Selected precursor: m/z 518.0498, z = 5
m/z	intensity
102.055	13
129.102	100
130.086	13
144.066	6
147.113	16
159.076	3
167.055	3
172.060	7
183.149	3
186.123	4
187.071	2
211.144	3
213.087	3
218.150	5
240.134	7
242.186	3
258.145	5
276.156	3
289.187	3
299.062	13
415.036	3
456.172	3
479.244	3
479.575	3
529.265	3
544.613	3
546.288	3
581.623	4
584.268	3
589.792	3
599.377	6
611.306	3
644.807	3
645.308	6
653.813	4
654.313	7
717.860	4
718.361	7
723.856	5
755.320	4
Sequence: (ac)-EKPDQDAEGKAEEKEGEKDAAAAK
P(correct): 90%
Close rivals: nothing close
Calculated monoisotopic mass: 2585.2093 Da | Precursor error: +1.3 ppm | Matched intensity: 63% | Neutral mass: 2585.213 Da | Order not shown by the fragments: K2-D6, A7-E8, G9-K10, A11-K18, D19-A21
Fragment ions:
102.055	13	immonium E
129.102	100	y1-18
130.086	13	y1-17
144.066	6	a1
147.113	16	y1
159.076	3	unassigned
167.055	3	unassigned
172.060	7	b1
183.149	3	unassigned
186.123	4	unassigned
187.071	2	unassigned
211.144	3	unassigned
213.087	3	unassigned
218.150	5	y2
240.134	7	unassigned
242.186	3	unassigned
258.145	5	unassigned
276.156	3	unassigned
289.187	3	y3
299.062	13	unassigned
415.036	3	unassigned
456.172	3	internal-PDQD
479.244	3	unassigned
479.575	3	unassigned
529.265	3	y6-17
544.613	3	y16^3
546.288	3	y6
581.623	4	unassigned
584.268	3	unassigned
589.792	3	unassigned
599.377	6	unassigned
611.306	3	y18^3
644.807	3	unassigned
645.308	6	unassigned
653.813	4	unassigned
654.313	7	unassigned
717.860	4	unassigned
718.361	7	unassigned
723.856	5	y14^2
755.320	4	b6

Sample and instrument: Sample origin: Homo sapiens. Conditions of this sample: run type: fraction series; material: post-mortem brain tissue; clinical group: dementia; fraction: ERLIC fraction 14. Protein digestion was performed with trypsin. MS2 fragmentation method: HCD.